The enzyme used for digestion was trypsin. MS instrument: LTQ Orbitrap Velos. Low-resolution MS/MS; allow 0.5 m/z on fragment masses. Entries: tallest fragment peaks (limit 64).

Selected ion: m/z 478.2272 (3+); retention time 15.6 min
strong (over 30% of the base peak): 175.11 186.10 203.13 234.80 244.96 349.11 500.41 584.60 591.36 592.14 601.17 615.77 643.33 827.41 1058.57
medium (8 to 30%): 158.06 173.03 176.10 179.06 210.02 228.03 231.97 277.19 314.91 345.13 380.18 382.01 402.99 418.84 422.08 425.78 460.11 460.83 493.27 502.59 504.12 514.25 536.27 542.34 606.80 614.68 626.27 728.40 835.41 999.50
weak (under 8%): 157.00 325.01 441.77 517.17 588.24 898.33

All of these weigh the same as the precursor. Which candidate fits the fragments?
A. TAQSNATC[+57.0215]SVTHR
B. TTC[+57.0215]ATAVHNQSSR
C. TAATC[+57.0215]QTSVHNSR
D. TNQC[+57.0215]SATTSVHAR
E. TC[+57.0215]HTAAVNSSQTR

Answer: B

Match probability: 99%
Annotated peaks: [(157.00, "y1-H2O"), (158.06, "y1-NH3"), (175.11, "y1 or a2"), (203.13, "b2"), (345.13, "b3-H2O"), (349.11, "y3"), (422.08, "b8++"), (500.41, "y9++"), (517.17, "b5-H2O"), (536.27, "y10++"), (588.24, "b6-H2O"), (591.36, "y5"), (606.80, "y11-H2O++"), (615.77, "y11++"), (728.40, "y6"), (827.41, "y7"), (898.33, "y8"), (999.50, "y9")]